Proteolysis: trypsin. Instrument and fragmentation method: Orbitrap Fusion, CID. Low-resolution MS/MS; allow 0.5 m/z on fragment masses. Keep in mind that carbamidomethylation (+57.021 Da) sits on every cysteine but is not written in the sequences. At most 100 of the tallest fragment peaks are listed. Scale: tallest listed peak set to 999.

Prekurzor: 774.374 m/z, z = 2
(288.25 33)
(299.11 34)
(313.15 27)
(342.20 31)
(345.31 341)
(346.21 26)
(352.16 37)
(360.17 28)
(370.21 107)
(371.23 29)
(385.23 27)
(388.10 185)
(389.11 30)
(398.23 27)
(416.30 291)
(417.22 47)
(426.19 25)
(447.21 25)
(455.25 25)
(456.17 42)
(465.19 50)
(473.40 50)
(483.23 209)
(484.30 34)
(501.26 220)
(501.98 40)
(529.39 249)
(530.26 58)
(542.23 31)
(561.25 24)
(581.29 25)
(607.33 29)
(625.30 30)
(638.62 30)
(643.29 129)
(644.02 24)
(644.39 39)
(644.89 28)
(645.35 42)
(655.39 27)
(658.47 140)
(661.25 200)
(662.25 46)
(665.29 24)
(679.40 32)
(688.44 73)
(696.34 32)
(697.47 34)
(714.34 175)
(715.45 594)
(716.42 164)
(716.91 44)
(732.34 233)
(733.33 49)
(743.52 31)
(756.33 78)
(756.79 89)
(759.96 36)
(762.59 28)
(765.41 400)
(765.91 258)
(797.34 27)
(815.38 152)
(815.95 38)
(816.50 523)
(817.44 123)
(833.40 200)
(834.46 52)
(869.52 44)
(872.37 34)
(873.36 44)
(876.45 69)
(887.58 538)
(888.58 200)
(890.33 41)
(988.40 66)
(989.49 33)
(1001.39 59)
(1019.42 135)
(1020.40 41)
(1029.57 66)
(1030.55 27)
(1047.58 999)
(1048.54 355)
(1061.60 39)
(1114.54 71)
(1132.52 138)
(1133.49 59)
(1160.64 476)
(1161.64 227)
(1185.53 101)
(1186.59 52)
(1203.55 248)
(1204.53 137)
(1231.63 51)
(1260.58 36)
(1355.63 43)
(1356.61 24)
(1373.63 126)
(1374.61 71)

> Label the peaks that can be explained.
[(288.25, "y2 +LR"), (345.31, "y3 +G"), (416.30, "y4 +A"), (529.39, "y5 +L"), (658.47, "y6 +E"), (715.45, "y7 +G"), (816.50, "y8 +T"), (887.58, "y9 +A"), (1047.58, "y10 +C"), (1160.64, "y11 +L"), (1231.63, "y12 +A"), (644.89, "y13²⁺ +G"), (716.91, "y15²⁺ +GS"), (388.10, "b5"), (501.26, "b6 +L"), (661.25, "b7 +C"), (732.34, "b8 +A"), (833.40, "b9 +T"), (890.33, "b10 +G"), (1019.42, "b11 +E"), (1132.52, "b12 +L"), (1203.55, "b13 +A"), (1260.58, "b14 +G"), (1373.63, "b15 +L"), (697.47, "y7-H2O"), (869.52, "y9-H2O"), (1029.57, "y10-H2O"), (299.11, "b4-H2O"), (370.21, "b5-H2O"), (483.23, "b6-H2O"), (643.29, "b7-H2O"), (714.34, "b8-H2O"), (815.38, "b9-H2O"), (872.37, "b10-H2O"), (1001.39, "b11-H2O"), (1114.54, "b12-H2O"), (1185.53, "b13-H2O"), (1355.63, "b15-H2O"), (360.17, "a5"), (765.41, "parent-H2O²⁺"), (371.23, "b5-H2O isotope"), (389.11, "b5 isotope"), (417.22, "y4 isotope"), (484.30, "b6-H2O isotope"), (530.26, "y5 isotope"), (662.25, "b7 isotope"), (716.42, "y7 isotope"), (733.33, "b8 isotope"), (817.44, "y8 isotope"), (834.46, "b9 isotope"), (888.58, "y9 isotope"), (1020.40, "b11 isotope"), (1048.54, "y10 isotope"), (1133.49, "b12 isotope"), (1161.64, "y11 isotope"), (1186.59, "b13-H2O isotope"), (1204.53, "b13 isotope"), (1356.61, "b15-H2O isotope"), (1374.61, "b15 isotope")]

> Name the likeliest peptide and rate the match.
1. DGSGALCATGELAGLR [99%]

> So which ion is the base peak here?
The ion y10 accounts for m/z 1047.58: the last 10 residues (CATGELAGLR), charge 1+.

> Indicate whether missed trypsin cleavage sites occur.
Zero missed sites.

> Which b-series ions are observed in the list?
b5, b6, b7, b8, b9, b10, b11, b12, b13, b14 and b15.